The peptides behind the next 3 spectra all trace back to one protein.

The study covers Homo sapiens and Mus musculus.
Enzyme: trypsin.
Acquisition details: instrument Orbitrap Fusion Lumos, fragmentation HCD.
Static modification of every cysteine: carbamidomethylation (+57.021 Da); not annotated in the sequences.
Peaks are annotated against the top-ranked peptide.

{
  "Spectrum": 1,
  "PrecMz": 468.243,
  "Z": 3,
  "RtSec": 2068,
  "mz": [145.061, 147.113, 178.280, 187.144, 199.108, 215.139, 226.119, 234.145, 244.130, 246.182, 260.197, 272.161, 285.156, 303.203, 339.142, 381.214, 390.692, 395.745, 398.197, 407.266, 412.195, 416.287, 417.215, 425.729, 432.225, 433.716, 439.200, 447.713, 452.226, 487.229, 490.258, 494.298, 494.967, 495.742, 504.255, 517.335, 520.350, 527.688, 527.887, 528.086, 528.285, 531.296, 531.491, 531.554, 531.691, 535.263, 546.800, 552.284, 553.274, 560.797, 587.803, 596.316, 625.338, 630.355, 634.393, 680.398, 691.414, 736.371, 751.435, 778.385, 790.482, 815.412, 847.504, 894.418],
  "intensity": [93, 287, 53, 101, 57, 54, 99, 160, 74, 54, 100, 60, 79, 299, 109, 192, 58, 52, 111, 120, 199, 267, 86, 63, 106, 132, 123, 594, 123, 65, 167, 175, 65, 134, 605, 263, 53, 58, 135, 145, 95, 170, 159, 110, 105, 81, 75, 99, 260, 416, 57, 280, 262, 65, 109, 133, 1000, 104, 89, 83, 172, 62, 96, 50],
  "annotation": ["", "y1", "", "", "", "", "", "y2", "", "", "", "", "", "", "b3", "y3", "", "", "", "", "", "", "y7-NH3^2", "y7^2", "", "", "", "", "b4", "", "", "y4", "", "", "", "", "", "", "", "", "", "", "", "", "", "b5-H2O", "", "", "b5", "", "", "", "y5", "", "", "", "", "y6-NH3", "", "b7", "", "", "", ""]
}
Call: NSHITPQMLFSK [confident]

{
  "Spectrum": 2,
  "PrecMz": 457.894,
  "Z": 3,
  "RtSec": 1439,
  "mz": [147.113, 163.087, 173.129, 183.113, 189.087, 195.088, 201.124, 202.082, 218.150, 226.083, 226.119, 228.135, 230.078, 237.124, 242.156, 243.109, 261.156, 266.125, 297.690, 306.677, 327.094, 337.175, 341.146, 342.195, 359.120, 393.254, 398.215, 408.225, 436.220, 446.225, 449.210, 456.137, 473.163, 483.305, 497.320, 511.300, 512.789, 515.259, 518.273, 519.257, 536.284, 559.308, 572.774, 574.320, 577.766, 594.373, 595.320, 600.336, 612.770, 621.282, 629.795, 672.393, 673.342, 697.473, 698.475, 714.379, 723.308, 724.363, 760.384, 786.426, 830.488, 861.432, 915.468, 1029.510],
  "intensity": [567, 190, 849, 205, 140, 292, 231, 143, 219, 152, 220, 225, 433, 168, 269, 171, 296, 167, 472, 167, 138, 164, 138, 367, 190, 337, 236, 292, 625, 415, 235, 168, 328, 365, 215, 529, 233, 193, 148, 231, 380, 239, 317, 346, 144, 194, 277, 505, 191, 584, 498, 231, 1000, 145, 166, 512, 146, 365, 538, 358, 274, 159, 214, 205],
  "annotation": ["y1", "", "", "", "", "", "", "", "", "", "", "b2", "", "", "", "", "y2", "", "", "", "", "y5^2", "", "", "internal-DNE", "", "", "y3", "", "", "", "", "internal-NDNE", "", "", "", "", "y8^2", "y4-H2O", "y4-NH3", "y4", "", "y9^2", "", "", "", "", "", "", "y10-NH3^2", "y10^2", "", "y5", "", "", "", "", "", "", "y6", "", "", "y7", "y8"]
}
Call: INDNEIHQFNK [confident]

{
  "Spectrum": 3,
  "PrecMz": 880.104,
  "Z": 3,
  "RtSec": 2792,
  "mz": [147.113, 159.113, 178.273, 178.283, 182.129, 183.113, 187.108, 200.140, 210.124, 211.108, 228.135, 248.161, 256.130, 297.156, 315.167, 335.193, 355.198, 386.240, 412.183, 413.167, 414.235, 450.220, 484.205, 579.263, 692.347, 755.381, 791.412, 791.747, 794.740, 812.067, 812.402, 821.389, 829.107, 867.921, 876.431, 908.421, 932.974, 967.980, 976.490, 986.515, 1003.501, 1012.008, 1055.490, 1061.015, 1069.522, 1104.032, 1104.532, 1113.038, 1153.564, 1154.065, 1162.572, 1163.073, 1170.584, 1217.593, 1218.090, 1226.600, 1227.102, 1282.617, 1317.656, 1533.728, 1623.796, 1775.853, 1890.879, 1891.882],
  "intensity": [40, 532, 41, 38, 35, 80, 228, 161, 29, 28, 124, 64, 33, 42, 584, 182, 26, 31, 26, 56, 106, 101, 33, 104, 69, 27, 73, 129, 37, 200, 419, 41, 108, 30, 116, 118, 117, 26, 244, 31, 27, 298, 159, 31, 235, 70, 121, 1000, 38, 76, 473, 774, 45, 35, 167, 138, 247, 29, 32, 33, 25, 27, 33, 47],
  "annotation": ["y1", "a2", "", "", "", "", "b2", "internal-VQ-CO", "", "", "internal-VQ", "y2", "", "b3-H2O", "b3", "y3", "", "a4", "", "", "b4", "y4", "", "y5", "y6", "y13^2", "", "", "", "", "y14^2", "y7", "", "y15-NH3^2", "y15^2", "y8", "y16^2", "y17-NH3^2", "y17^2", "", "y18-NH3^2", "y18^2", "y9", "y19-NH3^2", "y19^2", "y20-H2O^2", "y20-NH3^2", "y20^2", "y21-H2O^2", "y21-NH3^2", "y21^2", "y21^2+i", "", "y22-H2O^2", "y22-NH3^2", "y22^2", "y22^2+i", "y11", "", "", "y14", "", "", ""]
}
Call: SVQVSDASLQNARQVFSEIEDSTK [confident]

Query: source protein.
Breast cancer type 2 susceptibility protein (BRCA2, P51587, Homo sapiens).